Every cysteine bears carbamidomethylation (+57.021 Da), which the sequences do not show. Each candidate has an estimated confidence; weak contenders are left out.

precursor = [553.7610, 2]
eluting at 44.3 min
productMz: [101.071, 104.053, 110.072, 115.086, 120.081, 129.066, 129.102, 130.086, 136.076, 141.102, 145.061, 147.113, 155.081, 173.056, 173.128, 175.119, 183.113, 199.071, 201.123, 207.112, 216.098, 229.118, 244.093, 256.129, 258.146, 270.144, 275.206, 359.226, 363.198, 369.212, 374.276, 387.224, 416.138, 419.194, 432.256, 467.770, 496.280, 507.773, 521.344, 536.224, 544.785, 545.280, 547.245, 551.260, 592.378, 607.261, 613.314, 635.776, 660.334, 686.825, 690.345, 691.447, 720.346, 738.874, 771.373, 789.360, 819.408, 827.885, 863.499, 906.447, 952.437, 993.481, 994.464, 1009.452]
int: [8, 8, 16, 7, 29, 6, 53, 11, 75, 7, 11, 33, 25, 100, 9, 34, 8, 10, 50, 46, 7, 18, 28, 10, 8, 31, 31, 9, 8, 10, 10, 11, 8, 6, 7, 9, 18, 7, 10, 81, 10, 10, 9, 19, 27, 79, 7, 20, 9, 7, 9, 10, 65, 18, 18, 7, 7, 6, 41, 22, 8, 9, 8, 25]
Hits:
1. PGYELQEDR: fairly confident
Chemical formula: C47H71N13O18
Backbone bonds with an ion: 7 of 8
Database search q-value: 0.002
Source protein: complement subcomponent C1r (C1R, A0A1D5QCT0)
Residues: 252-260
Organism: Macaca mulatta
Order not shown by the fragments: E7-D8
Assignments:
101.07,immonium Q
136.08,immonium Y
155.08,b2
175.12,y1
419.19,y3
547.25,y4
660.33,y5
771.37,y6-H2O
789.36,y6
952.44,y7
1009.45,y8

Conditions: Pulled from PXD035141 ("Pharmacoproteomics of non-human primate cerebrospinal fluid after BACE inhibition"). Sampled organism(s): Macaca mulatta. Sample details: material: cerebrospinal fluid. Enzymatic digestion was performed using trypsin. Mass spectrometer: Q Exactive. Fragmentation method: HCD.